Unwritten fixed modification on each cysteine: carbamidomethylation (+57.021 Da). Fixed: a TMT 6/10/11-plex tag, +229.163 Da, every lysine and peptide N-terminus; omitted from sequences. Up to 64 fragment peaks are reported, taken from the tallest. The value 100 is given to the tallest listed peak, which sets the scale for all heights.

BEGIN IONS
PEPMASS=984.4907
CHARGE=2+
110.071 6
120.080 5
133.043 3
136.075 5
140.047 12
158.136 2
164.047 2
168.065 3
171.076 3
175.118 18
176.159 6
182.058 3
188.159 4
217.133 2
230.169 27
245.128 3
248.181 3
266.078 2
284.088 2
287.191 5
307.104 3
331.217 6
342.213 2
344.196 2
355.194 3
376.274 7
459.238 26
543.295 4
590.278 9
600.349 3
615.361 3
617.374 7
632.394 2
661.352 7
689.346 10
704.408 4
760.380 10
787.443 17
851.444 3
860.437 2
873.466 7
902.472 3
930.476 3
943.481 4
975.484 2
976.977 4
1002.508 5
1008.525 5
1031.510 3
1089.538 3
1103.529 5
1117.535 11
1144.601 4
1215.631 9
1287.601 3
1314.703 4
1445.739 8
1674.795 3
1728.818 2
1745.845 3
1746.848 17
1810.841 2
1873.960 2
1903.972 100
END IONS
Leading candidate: GGDMVAIEDM[Oxidation]SPFVVR
Confidence: 99%
Next best: none
Mods: oxidation on M10
Theoretical neutral mass: 1966.9695 Da
Precursor error: -1.4 ppm
Share of listed intensity explained: 47%
Cleavages seen: 11 of 15
Precursor neutral mass: 1966.967 Da
Assignments: y1 (175.12); y5 (617.37); y6 (704.41); y7 (851.44); b1 (287.19); b3 (459.24); b4 (590.28); b5 (689.35); b6 (760.38); b7 (873.47); b8 (1002.51); b9 (1117.54); y5-NH3 (600.35); y7-CH4SO (787.44); y8-CH4SO (902.47); y9-CH4SO (1031.51); y10-CH4SO (1144.60); y11-CH4SO (1215.63); y12-CH4SO (1314.70); y13-CH4SO (1445.74); b11-CH4SO (1287.60); a5 (661.35); a9 (1089.54); parent-H2O^2 (975.48); int(PFV) (344.20); imm. F (120.08); whole tag (230.17)

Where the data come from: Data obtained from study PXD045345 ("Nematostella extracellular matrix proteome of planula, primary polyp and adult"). The sample material stems from Nematostella vectensis. Recorded for this sample: material: decellularized mesoglea (extracellular matrix). Cleavage enzyme: trypsin. The peptides were measured on Q Exactive.